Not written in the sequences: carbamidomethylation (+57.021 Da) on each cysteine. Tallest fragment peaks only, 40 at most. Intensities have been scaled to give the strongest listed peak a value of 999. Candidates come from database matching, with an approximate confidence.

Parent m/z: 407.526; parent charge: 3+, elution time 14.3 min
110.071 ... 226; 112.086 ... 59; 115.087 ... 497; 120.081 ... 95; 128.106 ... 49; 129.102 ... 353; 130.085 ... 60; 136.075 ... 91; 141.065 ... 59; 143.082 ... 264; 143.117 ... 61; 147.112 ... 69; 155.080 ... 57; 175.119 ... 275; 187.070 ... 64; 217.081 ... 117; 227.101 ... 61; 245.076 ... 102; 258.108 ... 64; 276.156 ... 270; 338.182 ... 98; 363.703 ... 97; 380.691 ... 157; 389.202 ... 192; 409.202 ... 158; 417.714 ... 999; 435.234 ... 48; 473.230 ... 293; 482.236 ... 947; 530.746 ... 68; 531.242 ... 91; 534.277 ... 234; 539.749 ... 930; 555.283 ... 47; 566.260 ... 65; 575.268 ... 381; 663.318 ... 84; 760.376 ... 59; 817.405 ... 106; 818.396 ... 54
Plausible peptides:
1) AADEGPEGRYR (0.99)
Mods: none
Elemental formula: C50H77N17O19
Calculated mass: 1219.5582 Da
Share of listed intensity explained: 82%
Bonds covered: 8 of 10
Observed mass: 1219.556 Da
Stretches of unproven order: P6-E7, G8-R9
Fragment matches: immonium R-NH3 at 112.086 | a2+ at 115.087 | immonium Y at 136.075 | b2+ at 143.082 | internal GP at 155.080 | y1+ at 175.119 | internal AD at 187.070 | internal DE-CO at 217.081 | internal PE at 227.101 | internal DE at 245.076 | b3+ at 258.108 | y4++ at 276.156 | y2+ at 338.182 | y6-NH3++ at 380.691 | y6++ at 389.202 | y7-NH3++ at 409.202 | y7++ at 417.714 | y8-H2O++ at 473.230 | y8++ at 482.236 | y9-H2O++ at 530.746 | y4-NH3+ at 534.277 | y9++ at 539.749 | y10-H2O++ at 566.260 | y10++ at 575.268 | y5-NH3+ at 663.318 | y6-NH3+ at 760.376

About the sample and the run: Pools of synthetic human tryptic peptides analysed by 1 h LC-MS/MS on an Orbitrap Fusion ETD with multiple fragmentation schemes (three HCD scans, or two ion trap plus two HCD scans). Experimental condition: run type: standard. Fragment ions were generated by HCD. Origin: chemical peptide synthesis.